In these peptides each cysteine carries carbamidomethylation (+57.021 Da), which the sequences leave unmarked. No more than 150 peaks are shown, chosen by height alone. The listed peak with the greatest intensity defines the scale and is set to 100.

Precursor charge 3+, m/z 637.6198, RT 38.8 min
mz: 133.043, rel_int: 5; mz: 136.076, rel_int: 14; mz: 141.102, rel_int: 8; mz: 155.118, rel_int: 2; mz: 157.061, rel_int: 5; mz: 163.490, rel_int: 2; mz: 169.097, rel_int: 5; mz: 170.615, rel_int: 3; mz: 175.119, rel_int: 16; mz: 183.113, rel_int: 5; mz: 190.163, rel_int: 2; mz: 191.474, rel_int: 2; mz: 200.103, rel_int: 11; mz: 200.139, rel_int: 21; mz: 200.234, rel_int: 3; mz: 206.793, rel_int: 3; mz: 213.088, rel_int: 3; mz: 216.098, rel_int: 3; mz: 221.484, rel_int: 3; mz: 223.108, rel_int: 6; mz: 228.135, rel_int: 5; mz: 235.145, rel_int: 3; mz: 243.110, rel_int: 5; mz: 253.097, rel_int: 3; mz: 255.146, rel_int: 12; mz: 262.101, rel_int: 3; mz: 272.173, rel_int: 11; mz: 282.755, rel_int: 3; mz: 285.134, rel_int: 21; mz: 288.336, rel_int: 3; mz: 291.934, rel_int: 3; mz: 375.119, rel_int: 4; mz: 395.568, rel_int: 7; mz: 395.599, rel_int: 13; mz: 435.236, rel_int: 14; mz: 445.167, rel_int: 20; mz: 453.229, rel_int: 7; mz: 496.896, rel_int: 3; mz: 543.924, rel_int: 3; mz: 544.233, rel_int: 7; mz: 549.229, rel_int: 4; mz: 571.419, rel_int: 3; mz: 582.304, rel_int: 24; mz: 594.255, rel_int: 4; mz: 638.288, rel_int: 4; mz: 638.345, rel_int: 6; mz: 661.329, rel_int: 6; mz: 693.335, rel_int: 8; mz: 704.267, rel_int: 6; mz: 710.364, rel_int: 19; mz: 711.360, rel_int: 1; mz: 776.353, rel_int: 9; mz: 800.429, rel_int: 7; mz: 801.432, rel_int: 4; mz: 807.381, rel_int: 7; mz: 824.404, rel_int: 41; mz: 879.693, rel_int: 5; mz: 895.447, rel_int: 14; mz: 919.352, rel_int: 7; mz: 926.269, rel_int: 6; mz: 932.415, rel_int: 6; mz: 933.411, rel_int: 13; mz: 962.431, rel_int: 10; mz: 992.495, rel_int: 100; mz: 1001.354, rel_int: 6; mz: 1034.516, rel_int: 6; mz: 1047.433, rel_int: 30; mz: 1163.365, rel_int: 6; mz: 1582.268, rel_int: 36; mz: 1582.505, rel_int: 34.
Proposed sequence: FHCVCSQPANQFYPR
Confidence: confident
Also possible: none
PTMs: only the fixed ones | Theoretical neutral mass: 1909.8352 Da | Share of listed intensity explained: 52% | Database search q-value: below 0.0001 | Organism: Schistosoma mansoni | Neutral mass: 1909.838 Da
Marked peaks: immonium C(cam) = 133.043, immonium Y = 136.076, internal PA-CO = 141.102, internal PA = 169.097, y1 = 175.119, internal SQ = 216.098, internal NQ = 243.110, y2-NH3 = 255.146, y2 = 272.173, b2 = 285.134, y3 = 435.236, b3 = 445.167, b4 = 544.233, y4 = 582.304, y5-NH3 = 693.335, b5 = 704.267, y5 = 710.364, y6-NH3 = 807.381, y6 = 824.404, y7 = 895.447, b7 = 919.352, y8 = 992.495

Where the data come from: This one is from Schistosoma mansoni. Sample conditions: material: esophageal fragment; time: adult, 45 days after mouse infection. The digest was prepared with trypsin.